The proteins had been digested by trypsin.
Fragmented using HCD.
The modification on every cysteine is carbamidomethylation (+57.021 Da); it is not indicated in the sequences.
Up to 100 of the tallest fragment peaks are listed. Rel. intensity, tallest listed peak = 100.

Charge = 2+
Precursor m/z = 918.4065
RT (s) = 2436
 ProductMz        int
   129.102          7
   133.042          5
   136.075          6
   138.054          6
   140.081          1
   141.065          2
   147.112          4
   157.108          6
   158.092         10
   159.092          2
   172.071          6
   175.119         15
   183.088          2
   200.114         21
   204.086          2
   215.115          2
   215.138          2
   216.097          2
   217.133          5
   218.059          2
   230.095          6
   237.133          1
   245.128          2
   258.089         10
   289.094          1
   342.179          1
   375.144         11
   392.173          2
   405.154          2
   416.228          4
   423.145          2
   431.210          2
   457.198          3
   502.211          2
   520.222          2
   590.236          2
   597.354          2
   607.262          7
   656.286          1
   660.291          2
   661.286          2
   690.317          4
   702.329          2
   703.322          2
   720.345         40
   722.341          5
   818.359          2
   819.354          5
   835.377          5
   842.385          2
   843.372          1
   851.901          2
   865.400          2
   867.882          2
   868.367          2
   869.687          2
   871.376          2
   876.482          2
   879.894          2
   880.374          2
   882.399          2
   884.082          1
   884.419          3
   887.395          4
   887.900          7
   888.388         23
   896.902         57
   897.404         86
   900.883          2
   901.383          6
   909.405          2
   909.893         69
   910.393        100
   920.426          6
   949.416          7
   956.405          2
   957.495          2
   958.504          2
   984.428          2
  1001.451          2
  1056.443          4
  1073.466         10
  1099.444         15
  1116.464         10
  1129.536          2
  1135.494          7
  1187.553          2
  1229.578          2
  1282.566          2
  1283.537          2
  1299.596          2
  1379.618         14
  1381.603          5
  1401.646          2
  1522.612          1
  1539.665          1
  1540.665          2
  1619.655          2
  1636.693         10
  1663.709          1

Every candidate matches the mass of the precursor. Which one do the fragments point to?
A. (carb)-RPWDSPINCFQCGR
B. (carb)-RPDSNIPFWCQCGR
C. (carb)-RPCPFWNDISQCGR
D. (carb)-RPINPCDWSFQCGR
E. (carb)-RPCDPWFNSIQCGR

C, peptide (carb)-RPCPFWNDISQCGR.

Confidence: almost certain, 99%
Assigned peaks: 175.12 -> y1 +R, 392.17 -> y3 +CG, 520.22 -> y4 +Q, 607.26 -> y5 +S, 720.35 -> y6 +I, 835.38 -> y7 +D, 949.42 -> y8 +N, 1135.49 -> y9 +W, 1282.57 -> y10 +F, 1379.62 -> y11 +P, 690.32 -> y11 2+, 1539.67 -> y12 +C, 1636.69 -> y13 +P, 200.11 -> b1 +(carb)-R, 457.20 -> b3 +PC, 887.40 -> b6 +PFW, 1001.45 -> b7 +N, 1116.46 -> b8 +D, 157.11 -> y1-H2O, 158.09 -> y1-NH3, 215.12 -> y2-NH3, 375.14 -> y3-NH3, 590.24 -> y5-NH3, 702.33 -> y6-H2O, 703.32 -> y6-NH3, 818.36 -> y7-NH3, 1522.61 -> y12-NH3, 1619.66 -> y13-NH3, 984.43 -> b7-NH3, 1099.44 -> b8-NH3, 909.41 -> p-H2O 2+, 909.89 -> p-NH3 2+, 431.21 -> internal PFW, 502.21 -> internal PCPF, 133.04 -> imm(C(cam)), 159.09 -> imm(W), 910.39 -> p-NH3 2+ iso1, 1540.67 -> y12 iso1